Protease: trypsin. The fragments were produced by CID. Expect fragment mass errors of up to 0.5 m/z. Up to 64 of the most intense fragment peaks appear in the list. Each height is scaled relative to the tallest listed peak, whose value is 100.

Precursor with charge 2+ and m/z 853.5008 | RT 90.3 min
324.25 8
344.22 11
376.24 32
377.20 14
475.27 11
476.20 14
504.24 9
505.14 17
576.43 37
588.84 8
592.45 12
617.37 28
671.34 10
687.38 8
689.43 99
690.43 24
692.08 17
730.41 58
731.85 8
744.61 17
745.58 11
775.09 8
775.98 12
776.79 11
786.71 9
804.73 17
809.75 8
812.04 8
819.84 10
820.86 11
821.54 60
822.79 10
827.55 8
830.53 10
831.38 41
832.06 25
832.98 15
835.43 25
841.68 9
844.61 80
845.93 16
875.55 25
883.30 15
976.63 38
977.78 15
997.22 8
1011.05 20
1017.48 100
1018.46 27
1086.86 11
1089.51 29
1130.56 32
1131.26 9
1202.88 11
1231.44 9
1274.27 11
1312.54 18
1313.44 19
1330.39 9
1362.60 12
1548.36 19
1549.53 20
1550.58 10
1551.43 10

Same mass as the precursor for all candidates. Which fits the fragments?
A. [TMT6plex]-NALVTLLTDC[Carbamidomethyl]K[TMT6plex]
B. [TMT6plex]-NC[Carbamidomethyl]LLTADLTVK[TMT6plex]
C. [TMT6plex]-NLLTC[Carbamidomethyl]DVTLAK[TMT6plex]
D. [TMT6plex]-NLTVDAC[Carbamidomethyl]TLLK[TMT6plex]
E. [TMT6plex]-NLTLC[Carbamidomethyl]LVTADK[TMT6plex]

B; [TMT6plex]-NC[Carbamidomethyl]LLTADLTVK[TMT6plex]. Matching the b and y ions to the spectrum gives 5 for A, 19 for B, 7 for C, 4 for D and 7 for E.

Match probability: 99%
Peaks accounted for: y1 (376.24), y2 (475.27), y3 (576.43), y4 (689.43), y6 (875.55), y7 (976.63), y8 (1089.51), y9 (1202.88), b1 (344.22), b2 (504.24), b3 (617.37), b4 (730.41), b5 (831.38), b7 (1017.48), b8 (1130.56), a2 (476.20), parent-H2O++ (844.61), y4 isotope (690.43), y7 isotope (977.78), b7 isotope (1018.46)